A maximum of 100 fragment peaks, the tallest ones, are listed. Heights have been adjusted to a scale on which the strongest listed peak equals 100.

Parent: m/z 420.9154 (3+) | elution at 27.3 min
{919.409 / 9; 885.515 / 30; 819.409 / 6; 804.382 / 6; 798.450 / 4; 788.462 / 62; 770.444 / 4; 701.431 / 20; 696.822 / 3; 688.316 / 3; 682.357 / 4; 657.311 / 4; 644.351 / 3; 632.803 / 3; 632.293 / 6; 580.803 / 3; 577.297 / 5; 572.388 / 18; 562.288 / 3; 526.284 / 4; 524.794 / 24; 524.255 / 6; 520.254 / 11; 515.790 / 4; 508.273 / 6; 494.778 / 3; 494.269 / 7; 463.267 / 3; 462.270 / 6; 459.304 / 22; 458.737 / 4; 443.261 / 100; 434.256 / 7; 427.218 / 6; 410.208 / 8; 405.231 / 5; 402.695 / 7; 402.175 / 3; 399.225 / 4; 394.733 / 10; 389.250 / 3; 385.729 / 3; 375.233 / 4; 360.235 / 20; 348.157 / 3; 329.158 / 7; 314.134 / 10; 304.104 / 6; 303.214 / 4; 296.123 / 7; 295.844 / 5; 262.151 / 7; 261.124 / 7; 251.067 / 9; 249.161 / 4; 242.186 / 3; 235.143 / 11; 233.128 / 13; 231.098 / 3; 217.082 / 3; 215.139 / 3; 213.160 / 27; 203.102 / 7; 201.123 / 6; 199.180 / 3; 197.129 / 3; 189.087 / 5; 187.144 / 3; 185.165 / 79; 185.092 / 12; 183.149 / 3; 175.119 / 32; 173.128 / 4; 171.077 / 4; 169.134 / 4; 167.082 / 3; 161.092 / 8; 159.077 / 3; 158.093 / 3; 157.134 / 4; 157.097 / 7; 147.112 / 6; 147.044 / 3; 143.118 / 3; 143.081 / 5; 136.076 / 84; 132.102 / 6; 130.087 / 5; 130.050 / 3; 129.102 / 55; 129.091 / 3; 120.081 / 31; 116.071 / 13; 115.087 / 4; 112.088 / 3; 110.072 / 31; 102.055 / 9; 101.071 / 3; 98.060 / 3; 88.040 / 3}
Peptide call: LVYPSEIVGKR
Est. probability: 0.99
Formula: C58H97N15O16
Explained intensity: 66%
Bond coverage: 9 of 10
Peptide ends: one end was not made by the enzyme
Order taken from the database: L1-V2
Fragment assignments: y8²⁺ (443.261), Imm-Y (136.076), a2 (185.165), y7 (788.462), VG-CO internal (129.102), y1 (175.119), y8 (885.515), b2 (213.160), y9²⁺ (524.794), y4 (459.304), y3 (360.235), y6 (701.431), y5 (572.388), YP-CO internal (233.128), PS internal (185.092), y7²⁺ (394.733), PSE internal (314.134), Imm-E (102.055), VG internal (157.097), PSE-H2O internal (296.123), y8-H2O²⁺ (434.256), YP internal (261.124), PSEI internal (427.218), SE-CO internal (189.087), y8³⁺ (295.844), PSEIV internal (526.284), y7-H2O (770.444), y9-H2O²⁺ (515.790), y2 (303.214), EIVG internal (399.225), PS-H2O internal (167.082), SE internal (217.082), YPS internal (348.157), Imm-R-NH3 (112.088), y7-H2O²⁺ (385.729), y1-NH3 (158.093)

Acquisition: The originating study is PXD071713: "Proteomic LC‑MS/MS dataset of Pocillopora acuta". Sample origin: Pocillopora acuta. The study asks which coral proteins change at the onset of metamorphosis, from swimming planula to the metamorphosis-committed settler (stage 4). Pools of larvae from distinct brooding Pocillopora acuta parent colonies were sampled at both stages to consider maternal carry-over effects. Sample conditions: material: whole larvae (pool of 10); time: planula larva. Protease for the digest: trypsin. Setup: Q Exactive HF, HCD.